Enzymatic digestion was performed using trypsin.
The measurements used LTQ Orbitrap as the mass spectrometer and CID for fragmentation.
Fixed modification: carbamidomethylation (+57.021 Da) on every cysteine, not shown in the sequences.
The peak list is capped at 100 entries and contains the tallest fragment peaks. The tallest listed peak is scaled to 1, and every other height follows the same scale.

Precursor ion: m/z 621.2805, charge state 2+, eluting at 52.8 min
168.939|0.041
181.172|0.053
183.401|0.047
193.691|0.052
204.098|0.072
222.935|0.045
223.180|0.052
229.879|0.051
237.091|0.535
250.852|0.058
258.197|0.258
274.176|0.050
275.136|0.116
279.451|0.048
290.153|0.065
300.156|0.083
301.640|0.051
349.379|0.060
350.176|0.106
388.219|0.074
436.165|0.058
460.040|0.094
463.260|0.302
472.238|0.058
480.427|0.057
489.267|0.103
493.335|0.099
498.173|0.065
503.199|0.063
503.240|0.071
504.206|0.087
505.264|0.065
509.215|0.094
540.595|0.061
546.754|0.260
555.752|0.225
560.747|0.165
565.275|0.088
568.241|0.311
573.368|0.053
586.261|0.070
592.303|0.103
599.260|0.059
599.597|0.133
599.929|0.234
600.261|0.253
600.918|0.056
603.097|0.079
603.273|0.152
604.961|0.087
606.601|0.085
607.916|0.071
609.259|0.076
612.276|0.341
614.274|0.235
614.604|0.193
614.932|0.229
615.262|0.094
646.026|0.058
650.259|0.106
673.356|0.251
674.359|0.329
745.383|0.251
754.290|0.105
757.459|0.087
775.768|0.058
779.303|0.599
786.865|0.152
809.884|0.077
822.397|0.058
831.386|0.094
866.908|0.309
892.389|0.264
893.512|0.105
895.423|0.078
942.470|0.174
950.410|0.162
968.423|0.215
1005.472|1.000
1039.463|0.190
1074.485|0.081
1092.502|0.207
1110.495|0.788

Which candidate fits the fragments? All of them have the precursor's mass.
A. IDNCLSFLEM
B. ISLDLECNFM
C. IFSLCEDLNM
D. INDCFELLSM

INDCFELLSM, option D.

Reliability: 99%
Ions assigned: b8 1005.472; b6 779.303; y2 237.091; parent-H2O 2+ 612.276; y4 463.260; b7 892.389; b9 1092.502; b5 650.259; y3 350.176; y5 592.303; b9-H2O 1074.485; b4 503.199